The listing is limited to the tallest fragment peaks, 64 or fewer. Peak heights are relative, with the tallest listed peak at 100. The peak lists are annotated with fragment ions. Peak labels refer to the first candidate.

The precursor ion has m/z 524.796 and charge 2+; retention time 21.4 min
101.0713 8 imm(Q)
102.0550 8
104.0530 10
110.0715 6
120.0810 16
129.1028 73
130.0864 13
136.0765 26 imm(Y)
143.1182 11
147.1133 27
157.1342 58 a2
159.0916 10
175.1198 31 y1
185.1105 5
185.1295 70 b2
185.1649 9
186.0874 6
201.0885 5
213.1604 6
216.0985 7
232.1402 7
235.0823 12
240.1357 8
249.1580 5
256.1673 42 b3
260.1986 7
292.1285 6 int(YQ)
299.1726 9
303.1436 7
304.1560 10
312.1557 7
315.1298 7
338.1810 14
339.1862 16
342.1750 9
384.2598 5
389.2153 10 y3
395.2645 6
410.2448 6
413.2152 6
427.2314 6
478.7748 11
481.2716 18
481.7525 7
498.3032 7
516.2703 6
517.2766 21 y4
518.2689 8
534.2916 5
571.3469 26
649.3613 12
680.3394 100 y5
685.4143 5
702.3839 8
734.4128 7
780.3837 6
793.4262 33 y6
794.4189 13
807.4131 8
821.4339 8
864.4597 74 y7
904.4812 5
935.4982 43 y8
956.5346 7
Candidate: IAAIYQVDR - 99%
Modified residues: none; Formula: C47H77N13O14; Calculated mass: 1047.5713 Da; Share of listed intensity explained: 50%; Bond coverage: 7 of 8; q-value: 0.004; From protein: NAD(P)-dependent iron-only hydrogenase catalytic subunit (SAMN02745219_01250, A0A1M6EME0); Protein positions: 523-531; Neutral mass: 1047.577 Da; Residues the ladder does not order: V7-D8

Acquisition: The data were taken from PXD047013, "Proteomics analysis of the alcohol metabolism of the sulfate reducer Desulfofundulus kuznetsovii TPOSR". The sample originates from Desulfofundulus sp. TPOSR. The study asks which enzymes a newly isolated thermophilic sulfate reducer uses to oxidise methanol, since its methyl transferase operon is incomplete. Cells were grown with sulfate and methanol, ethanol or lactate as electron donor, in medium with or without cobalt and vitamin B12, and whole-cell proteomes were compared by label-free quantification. Experimental condition: strain: TPOSR (DSM 110707); genome: GCF_011393055.1; material: cells; treatment: lactate (20 mM) as electron donor; time: mid-exponential phase. The digest was prepared with trypsin. Tandem mass spectra were obtained on Orbitrap Exploris 480 by means of HCD fragmentation.